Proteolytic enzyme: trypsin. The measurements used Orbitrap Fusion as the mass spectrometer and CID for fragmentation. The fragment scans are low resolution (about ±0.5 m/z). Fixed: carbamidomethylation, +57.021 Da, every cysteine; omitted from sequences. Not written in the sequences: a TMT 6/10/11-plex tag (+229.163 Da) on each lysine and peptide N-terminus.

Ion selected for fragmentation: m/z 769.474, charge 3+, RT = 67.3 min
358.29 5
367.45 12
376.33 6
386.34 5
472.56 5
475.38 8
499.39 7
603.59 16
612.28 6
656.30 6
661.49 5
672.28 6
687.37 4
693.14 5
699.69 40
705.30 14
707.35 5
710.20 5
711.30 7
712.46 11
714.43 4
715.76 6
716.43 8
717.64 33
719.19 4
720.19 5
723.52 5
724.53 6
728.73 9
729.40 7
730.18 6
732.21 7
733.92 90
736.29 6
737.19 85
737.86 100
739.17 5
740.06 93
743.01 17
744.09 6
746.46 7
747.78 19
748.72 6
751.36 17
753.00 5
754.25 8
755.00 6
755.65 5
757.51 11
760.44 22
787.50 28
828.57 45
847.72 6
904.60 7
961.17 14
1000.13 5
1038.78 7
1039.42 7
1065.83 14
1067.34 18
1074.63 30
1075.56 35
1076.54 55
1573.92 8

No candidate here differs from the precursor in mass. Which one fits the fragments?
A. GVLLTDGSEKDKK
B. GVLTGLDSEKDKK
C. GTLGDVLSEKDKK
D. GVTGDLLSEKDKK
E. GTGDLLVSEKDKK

A, sequence GVLLTDGSEKDKK. Matches (b and y ions) = 16 for A, 12 for B, 8 for C, 10 for D and 8 for E.

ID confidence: 99%
Assigned peaks:
* 740.06 = y7++
* 828.57 = b6+
* 787.50 = b11++
* 603.59 = y4++ or y10+++
* 961.17 = y11++
* 367.45 = y2++
* 1573.92 = b11+
* 716.43 = y2-NH3+
* 499.39 = b3+
* 904.60 = y10++
* 376.33 = y1+
* 612.28 = b4+
* 386.34 = b2+